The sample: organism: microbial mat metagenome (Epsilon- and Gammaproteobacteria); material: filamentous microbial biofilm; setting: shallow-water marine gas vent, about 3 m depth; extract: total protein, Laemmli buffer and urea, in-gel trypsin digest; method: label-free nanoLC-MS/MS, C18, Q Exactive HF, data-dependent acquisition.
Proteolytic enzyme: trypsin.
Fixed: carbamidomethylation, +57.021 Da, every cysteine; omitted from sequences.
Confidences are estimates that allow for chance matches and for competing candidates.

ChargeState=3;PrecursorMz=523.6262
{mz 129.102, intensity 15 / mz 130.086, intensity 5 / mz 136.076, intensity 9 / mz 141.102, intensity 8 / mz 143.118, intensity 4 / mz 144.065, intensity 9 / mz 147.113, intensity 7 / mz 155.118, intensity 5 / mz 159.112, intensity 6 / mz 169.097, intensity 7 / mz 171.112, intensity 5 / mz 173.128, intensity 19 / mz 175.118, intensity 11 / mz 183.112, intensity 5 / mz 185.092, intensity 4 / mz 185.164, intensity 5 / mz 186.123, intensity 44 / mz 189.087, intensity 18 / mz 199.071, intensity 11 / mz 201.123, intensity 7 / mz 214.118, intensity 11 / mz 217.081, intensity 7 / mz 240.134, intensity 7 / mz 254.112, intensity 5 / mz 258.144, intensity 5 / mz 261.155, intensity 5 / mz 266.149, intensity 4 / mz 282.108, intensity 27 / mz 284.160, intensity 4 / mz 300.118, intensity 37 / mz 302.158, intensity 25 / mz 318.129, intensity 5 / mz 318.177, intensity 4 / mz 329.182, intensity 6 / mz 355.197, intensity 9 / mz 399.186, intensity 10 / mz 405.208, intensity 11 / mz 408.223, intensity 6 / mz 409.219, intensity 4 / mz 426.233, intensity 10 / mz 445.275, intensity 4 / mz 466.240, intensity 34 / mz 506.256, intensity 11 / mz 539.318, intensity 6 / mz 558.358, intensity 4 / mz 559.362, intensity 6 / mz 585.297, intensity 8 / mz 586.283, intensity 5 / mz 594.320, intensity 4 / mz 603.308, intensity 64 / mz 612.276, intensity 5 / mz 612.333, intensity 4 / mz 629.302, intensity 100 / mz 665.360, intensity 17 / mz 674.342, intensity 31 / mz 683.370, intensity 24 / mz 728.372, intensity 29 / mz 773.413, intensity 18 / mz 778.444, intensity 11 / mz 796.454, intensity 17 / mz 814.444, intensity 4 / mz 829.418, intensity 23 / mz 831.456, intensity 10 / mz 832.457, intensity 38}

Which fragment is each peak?
147.11 -> y1 | 261.16 -> y2 | 318.18 -> y3 | 405.21 -> y4 | 506.26 -> y5 | 603.31 -> y6 | 302.16 -> y6^2 | 674.34 -> y7 | 773.41 -> y8 | 258.14 -> b2 | 355.20 -> b3 | 612.33 -> b6 | 683.37 -> b7 | 796.45 -> b8 | 129.10 -> y1-H2O | 130.09 -> y1-NH3 | 585.30 -> y6-H2O | 586.28 -> y6-NH3 | 240.13 -> b2-H2O | 169.10 -> b3-H2O^2 | 594.32 -> b6-H2O | 665.36 -> b7-H2O | 778.44 -> b8-H2O | 266.15 -> internal PSV-H2O | 284.16 -> internal PSV | 329.18 -> internal SVAA | 426.23 -> internal PSVAA | 539.32 -> internal PSVAAI

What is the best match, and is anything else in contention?
EKPSVAAIVAPTSGNK
How sure: high
Not ruled out: none close

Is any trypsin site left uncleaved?
It has none.

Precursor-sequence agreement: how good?
Compared with the calculated m/z (523.6263), the error amounts to -0.1 ppm.

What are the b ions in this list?
b2, b3, b6, b7 and b8.

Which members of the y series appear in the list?
y1, y2, y3, y4, y5, y6, y7 and y8.